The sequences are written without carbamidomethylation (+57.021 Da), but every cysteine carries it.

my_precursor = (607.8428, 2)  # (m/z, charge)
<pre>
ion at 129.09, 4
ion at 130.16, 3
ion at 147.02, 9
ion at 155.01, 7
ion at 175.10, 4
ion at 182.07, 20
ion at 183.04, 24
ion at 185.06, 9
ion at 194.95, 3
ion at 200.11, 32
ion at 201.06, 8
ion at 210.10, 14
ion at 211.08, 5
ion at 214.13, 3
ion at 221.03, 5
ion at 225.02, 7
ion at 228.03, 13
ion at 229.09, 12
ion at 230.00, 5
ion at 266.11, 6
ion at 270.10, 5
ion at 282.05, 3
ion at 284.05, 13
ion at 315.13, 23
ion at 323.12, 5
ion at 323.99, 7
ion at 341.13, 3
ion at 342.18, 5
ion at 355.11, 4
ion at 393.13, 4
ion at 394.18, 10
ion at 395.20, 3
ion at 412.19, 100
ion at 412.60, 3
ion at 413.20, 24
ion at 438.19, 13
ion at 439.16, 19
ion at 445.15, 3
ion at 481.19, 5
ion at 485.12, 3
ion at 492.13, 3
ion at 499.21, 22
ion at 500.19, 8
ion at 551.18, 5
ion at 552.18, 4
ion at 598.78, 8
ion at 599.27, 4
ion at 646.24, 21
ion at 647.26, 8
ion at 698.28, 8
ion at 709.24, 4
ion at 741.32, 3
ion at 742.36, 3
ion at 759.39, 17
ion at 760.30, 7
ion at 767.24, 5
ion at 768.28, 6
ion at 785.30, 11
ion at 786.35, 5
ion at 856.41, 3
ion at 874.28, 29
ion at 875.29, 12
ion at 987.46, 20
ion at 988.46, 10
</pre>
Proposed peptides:
1. QVIDLFSPPAK (near certain, 99%)
Precursor mass error: +0.3 ppm
From protein: Lysine--tRNA ligase (lysS, Q112I8)
Location: 41-51
Species: Trichodesmium erythraeum
Residues the ladder does not order: Q1-V2, P9-A10
Peaks accounted for:
mz,ion
129.09,y1-H2O
147.02,y1
200.11,a2
210.10,b2-H2O
228.03,b2
315.13,y3
323.12,b3-H2O
341.13,b3
394.18,y4-H2O
412.19,y4
438.19,b4-H2O
439.16,b4-NH3
481.19,y5-H2O
499.21,y5
500.19,y5 iso1
551.18,b5-H2O
598.78,precursor-H2O^2
646.24,y6
647.26,y6 iso1
698.28,b6-H2O
741.32,y7-H2O
759.39,y7
760.30,y7 iso1
785.30,b7-H2O
856.41,y8-H2O
874.28,y8
875.29,y8 iso1
987.46,y9
988.46,y9 iso1

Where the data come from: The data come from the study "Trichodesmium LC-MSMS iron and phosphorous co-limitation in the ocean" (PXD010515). The specimen is from Trichodesmium erythraeum IMS101. Conditions of this sample: strain: IMS101. The protein sample was treated with trypsin for digestion. Tandem mass spectra were obtained on Orbitrap Fusion. MS2 resolution: low (0.5 m/z tolerance).